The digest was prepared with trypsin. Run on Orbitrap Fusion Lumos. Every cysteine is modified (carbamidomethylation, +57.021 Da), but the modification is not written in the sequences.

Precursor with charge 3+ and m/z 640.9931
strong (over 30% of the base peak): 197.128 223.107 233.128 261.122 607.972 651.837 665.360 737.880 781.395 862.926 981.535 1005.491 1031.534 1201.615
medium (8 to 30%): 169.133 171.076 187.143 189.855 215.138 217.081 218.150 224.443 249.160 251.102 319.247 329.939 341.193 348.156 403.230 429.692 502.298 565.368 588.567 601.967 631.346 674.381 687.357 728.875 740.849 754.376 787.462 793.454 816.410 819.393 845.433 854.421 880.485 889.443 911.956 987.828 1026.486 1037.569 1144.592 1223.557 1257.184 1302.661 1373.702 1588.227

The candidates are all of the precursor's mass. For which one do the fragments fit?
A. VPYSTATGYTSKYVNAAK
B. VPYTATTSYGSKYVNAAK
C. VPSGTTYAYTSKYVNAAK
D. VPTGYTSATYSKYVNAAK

Option A, VPYSTATGYTSKYVNAAK. Tally of matched b and y ions: 17 for A, 9 for B, 10 for C and 11 for D.

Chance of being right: 99%
Fragment assignments:
- y2, 218.15
- y4, 403.23
- y5, 502.30
- y6, 665.36
- y7, 793.45
- y8, 880.49
- y9, 981.54
- y10, 1144.59
- y11, 1201.62
- y12, 1302.66
- y12^2, 651.84
- y13, 1373.70
- y13^2, 687.36
- y14^2, 737.88
- y15^2, 781.40
- y16^2, 862.93
- y17^3, 607.97
- b2, 197.13
- y14-H2O^2, 728.88
- y16-NH3^2, 854.42
- a2, 169.13
- internal YS-CO, 223.11
- internal PY-CO, 233.13
- internal YS, 251.10
- internal PY, 261.12
- internal PYS, 348.16